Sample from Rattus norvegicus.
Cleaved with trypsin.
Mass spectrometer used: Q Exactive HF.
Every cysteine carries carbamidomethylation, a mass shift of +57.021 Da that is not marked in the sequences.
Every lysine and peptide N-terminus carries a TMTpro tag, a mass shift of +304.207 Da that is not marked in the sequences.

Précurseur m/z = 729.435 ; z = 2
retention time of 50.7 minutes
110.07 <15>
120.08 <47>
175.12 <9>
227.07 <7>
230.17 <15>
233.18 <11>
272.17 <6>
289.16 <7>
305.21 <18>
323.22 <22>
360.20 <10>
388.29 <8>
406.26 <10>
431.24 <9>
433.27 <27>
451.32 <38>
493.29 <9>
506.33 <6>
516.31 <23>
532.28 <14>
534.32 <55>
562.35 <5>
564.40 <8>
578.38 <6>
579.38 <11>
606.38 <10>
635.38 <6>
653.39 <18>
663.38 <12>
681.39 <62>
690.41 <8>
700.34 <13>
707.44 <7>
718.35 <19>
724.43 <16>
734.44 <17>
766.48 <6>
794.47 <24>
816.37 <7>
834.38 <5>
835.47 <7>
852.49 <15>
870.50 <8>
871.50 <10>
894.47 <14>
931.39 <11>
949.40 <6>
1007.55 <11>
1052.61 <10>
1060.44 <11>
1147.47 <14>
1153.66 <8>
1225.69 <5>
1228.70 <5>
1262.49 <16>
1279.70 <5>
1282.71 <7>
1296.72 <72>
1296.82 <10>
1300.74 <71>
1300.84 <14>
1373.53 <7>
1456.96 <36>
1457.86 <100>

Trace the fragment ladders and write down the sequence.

The precursor's neutral mass is 1456.855 Da, given m/z 729.435 and charge 2+.

Stepping through the y ions from the C-terminus, beginning from water plus a proton (19.018):
y1 451.32: +432.30 = K(+304.21)
y2 564.40: +113.08 = L/I
y3 724.43: +160.03 = C(+57.02)
y4 852.49: +128.06 = Q
y6 1052.61: +200.12 = a gap (could be L/I + S, or T + V, in either order)
Gap from the last y ion to MH+: 405.25 = T with the terminal +304.21

In the b series, reading runs from the N-terminus and begins at a proton (1.007):
b1 406.26: +405.25 = T with the terminal +304.21
b2 493.29: +87.03 = S
b3 606.38: +113.09 = L/I
b4 734.44: +128.06 = Q
b5 894.47: +160.03 = C(+57.02)
b6 1007.55: +113.08 = L/I
From the end of the b ladder to the whole peptide (MH+, less water): 432.30 = K(+304.21)

The matching sequence is TSIQCLK, which has a calculated mass of 1456.857 Da. These steps cannot tell L from I.

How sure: high, 99%
Peaks accounted for: 1457.86 prec | 451.32 y1 | 305.21 cleaved tag | 734.44 b4 | 724.43 y3 | 852.49 y4 | 894.47 b5 | 1007.55 b6 | 1052.61 y6 | 606.38 b3 | 406.26 b1 | 493.29 b2 | 564.40 y2 | 835.47 y4-NH3 | 578.38 a3